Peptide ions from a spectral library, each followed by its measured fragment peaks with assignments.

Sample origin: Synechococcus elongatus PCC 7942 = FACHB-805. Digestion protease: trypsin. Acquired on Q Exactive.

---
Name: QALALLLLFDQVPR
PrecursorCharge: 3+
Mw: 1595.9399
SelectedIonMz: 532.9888
ms2:
  874.480: 252  # y7
  761.394: 600  # y6
  614.325: 478  # y5
  610.389: 175  # b6
  499.298: 605  # y4
  497.307: 199  # b5
  482.333: 103
  480.281: 146  # b5-NH3
  447.628: 75
  426.268: 90
  391.160: 138  # int. FDQ
  384.223: 162  # b4
  371.240: 106  # y3
  369.250: 188  # int. ALAL
  367.197: 225  # b4-NH3
  313.186: 188  # b3
  299.061: 161
  298.212: 117  # int. LAL
  296.160: 128  # b3-NH3
  272.172: 380  # y2
  256.165: 177  # int. ALA
  255.145: 383  # y2-NH3
  244.093: 95  # int. DQ
  239.094: 371
  233.165: 138
  227.175: 56  # int. LL
  225.043: 257
  199.180: 109  # int. LL-CO
  185.128: 155  # int. AL
  175.119: 157  # y1
  167.055: 149
  120.081: 1000  # imm F
  101.071: 165  # a1
Probability: 99%

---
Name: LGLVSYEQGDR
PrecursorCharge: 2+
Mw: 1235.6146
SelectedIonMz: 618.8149
ms2:
  1123.536: 112  # y10
  1066.511: 53  # y9
  953.431: 313  # y8
  950.547: 52
  946.503: 94
  870.470: 68
  854.362: 1000  # y7
  833.417: 107
  806.452: 167
  805.950: 123
  770.431: 77
  767.330: 188  # y6
  719.905: 57
  698.393: 103
  673.387: 118
  655.386: 71
  604.269: 105  # y5
  602.350: 104
  555.350: 390
  475.226: 173  # y4
  432.244: 63
  360.158: 171
  347.166: 51  # y3
  331.233: 45
  317.218: 161
  296.160: 178
  290.116: 117
  289.121: 213
  284.197: 363  # b3
  261.126: 71
  260.196: 88
  258.144: 46
  243.134: 140
  239.175: 84
  233.131: 50
  226.118: 70
  223.108: 89
  219.080: 53
  216.098: 57
  215.139: 215
  197.128: 57
  187.108: 72
  185.165: 156
  175.119: 354  # y1
  173.092: 61
  171.113: 259  # b2
  169.133: 67
  158.092: 65  # y1-NH3
  155.081: 53
  147.113: 219
  143.118: 122  # a2
  143.082: 96
  138.055: 66
  136.076: 81  # imm Y
  133.043: 50
  130.086: 141
  129.102: 122
  120.081: 76
  120.048: 65
  115.087: 135
  112.087: 61  # imm R-NH3
  110.072: 43
  102.055: 82  # imm E
  101.071: 84  # imm Q
Probability: 99%